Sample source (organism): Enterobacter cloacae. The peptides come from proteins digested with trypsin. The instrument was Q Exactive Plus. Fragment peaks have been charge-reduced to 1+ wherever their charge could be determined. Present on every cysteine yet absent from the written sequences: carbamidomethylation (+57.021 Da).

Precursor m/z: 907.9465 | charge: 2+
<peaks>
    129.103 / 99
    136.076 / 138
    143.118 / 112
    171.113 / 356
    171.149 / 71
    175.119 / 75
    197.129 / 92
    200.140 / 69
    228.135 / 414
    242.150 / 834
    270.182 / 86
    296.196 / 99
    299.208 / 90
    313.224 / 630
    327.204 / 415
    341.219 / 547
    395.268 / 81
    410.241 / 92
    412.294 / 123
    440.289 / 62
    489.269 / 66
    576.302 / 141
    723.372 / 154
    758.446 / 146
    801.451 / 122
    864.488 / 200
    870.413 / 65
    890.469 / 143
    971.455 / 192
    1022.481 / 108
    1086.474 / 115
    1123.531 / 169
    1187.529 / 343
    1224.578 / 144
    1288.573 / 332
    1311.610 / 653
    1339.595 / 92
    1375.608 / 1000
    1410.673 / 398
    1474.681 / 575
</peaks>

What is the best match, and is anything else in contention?
IGAVVSTTDTM(+15.99)FSNVEK [almost certain]

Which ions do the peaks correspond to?
489.269 y4+
576.302 y5+
723.372 y6+
870.413 y7+
971.455 y8+
1086.474 y9+
1187.529 y10+
1288.573 y11+
1375.608 y12+
1474.681 y13+
171.113 b2+
242.150 b3+
341.219 b4+
440.289 b5+
129.103 y1-H2O+
1022.481 y9-CH4SO+
1123.531 y10-CH4SO+
1224.578 y11-CH4SO+
1311.610 y12-CH4SO+
1410.673 y13-CH4SO+
143.118 a2+
313.224 a4+
412.294 a5+
228.135 int GAV
270.182 int AVV
327.204 int GAVV

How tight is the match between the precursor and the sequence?
The calculated m/z is 907.9457, so the error is +0.9 ppm.